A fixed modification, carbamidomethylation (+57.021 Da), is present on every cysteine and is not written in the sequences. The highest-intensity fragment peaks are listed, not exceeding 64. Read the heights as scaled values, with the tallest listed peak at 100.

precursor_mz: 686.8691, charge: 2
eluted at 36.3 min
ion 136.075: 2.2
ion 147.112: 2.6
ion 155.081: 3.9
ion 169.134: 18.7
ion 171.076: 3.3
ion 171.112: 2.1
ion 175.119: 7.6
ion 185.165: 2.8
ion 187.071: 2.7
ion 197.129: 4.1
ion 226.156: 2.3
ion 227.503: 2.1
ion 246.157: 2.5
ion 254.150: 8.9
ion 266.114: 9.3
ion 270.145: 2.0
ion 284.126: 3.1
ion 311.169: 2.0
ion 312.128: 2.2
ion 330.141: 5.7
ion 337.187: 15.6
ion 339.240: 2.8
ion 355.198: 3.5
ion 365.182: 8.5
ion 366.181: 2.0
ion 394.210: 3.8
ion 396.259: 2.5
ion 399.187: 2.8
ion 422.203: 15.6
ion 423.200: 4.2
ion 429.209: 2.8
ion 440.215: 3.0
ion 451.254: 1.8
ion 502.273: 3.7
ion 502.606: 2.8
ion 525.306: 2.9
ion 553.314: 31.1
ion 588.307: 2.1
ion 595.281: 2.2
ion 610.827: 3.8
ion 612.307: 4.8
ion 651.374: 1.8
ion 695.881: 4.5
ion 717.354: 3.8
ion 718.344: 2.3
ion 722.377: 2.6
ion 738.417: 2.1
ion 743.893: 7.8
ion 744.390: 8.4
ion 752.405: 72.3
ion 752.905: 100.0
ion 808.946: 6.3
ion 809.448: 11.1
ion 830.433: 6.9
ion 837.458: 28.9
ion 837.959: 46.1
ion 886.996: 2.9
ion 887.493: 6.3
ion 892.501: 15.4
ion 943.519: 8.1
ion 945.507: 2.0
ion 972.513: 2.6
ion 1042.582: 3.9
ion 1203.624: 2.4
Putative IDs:
#1 NSQVILEIDNAR isolated at M+1 (80%)
Neutral mass: 1371.724 Da (M+1 peak)
Marked peaks:
175.12 → y(1)
246.16 → y(2)
588.31 → y(5)
717.35 → y(6)
830.43 → y(7)
943.52 → y(8)
1042.58 → y(9)
330.14 → b(3)
429.21 → b(4)
312.13 → b(3)-H2O

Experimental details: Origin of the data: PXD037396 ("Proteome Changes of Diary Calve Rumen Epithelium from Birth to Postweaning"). The specimen is from Bos taurus. The sample: strain: Holstein; material: rumen epithelium. Protease used: trypsin. Note that the data were acquired on Q Exactive HF with HCD fragmentation.